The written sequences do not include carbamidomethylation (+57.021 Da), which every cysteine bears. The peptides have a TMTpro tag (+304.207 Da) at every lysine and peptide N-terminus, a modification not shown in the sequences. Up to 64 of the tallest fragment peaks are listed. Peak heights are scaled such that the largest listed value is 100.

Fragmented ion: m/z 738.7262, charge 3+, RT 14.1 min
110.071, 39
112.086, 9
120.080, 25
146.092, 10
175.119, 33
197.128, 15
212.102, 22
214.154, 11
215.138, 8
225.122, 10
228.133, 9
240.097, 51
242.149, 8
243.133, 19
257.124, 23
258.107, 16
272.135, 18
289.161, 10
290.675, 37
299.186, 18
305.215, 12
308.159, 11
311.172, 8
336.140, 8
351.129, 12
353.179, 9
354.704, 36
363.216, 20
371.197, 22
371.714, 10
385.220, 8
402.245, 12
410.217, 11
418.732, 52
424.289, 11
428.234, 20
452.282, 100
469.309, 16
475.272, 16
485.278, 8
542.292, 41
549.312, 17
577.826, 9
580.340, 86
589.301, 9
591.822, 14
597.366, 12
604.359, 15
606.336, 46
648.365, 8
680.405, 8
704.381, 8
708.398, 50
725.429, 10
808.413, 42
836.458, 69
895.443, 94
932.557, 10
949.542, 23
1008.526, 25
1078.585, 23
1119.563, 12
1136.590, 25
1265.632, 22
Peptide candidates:
- FQQQLEQLSAMGFLNR | secure
Modified residues: only the fixed ones; Error: -0.9 ppm; Intensity explained: 64%; Bonds covered: 14 of 15; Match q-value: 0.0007; Protein: Ubiquilin-1 (UBQLN1, Q9UMX0); Location: 547-562; Species: Homo sapiens; Stretches of unproven order: A10-M11
Assignments:
y1	175.12
y2	289.16
y3	402.25
y4	549.31
y5	606.34
y7	808.41
y8	895.44
y9	1008.53
y10	1136.59
y11	1265.63
b1	452.28
b2	580.34
b3	708.40
b4	836.46
b5	949.54
b6	1078.59
y2-NH3	272.14
y3-NH3	385.22
y10-NH3	1119.56
a1	424.29
a3	680.41
int QL-CO	214.15
int LE-CO	215.14
int LE-H2O	225.12
int LN	228.13
int EQ-H2O	240.10
int QL	242.15
int LE	243.13
int QQ	257.12
int EQ	258.11
int MGF	336.14
imm(R-NH3)	112.09
imm(F)	120.08
cleaved tag	305.22

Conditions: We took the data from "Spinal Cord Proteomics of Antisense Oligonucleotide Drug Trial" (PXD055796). This sample is of Homo sapiens origin. The sample: run type: fraction series; material: spinal cord tissue; extract: high-pH reversed-phase peptide fraction; fraction: 23. Proteins were digested with trypsin. Instrument and fragmentation method: Orbitrap Astral, HCD.